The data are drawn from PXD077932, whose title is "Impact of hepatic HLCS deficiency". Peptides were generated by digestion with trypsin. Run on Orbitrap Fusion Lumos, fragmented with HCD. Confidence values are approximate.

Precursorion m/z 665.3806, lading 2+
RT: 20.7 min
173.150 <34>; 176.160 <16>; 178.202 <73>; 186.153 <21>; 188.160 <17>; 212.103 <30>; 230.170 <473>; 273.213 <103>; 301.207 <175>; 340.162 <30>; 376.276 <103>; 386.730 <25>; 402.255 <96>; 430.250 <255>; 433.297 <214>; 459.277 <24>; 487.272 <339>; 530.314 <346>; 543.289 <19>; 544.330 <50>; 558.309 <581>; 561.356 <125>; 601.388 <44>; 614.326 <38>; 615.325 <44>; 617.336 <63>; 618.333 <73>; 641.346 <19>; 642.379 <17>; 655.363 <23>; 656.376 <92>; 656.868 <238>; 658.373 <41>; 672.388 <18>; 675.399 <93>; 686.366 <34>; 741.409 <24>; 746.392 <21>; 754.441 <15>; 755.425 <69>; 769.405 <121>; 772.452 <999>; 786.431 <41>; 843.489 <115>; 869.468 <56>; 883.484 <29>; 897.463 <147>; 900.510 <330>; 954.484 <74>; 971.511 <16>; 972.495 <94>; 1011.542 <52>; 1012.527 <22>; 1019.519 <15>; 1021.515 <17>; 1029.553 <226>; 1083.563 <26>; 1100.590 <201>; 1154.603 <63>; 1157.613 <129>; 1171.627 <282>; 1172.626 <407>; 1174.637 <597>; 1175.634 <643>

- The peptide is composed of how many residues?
  Length: 9 residues.

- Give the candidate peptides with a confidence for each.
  {"[+229.1629]-AEGAPNQGK[+229.1629]": "99%"}

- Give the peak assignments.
  m/z 212.103: int PN
m/z 230.170: intact tag
m/z 273.213: a1
m/z 301.207: b1
m/z 340.162: int PNQ
m/z 376.276: y1
m/z 386.730: y5++
m/z 402.255: a2
m/z 430.250: b2
m/z 433.297: y2
m/z 459.277: a3
m/z 487.272: b3
m/z 530.314: a4
m/z 544.330: y3-NH3
m/z 558.309: b4
m/z 561.356: y3
m/z 655.363: b5
m/z 656.376: precursor-H2O++
m/z 656.868: precursor-NH3++
m/z 658.373: y4-NH3
m/z 675.399: y4
m/z 741.409: a6
m/z 755.425: y5-NH3
m/z 769.405: b6
m/z 772.452: y5
m/z 843.489: y6
m/z 869.468: a7
m/z 883.484: y7-NH3
m/z 897.463: b7
m/z 900.510: y7
m/z 954.484: b8
m/z 1011.542: y8-H2O
m/z 1012.527: y8-NH3
m/z 1029.553: y8

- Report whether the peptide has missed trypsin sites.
  None.

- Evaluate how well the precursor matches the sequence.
  Theoretical m/z = 665.3800, thus error = +0.9 ppm.

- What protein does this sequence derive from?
  Ribosome-binding protein 1 (Rrbp1, Q99PL5), residues 773 to 781.

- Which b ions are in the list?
  b1, b2, b3, b4, b5, b6, b7 and b8.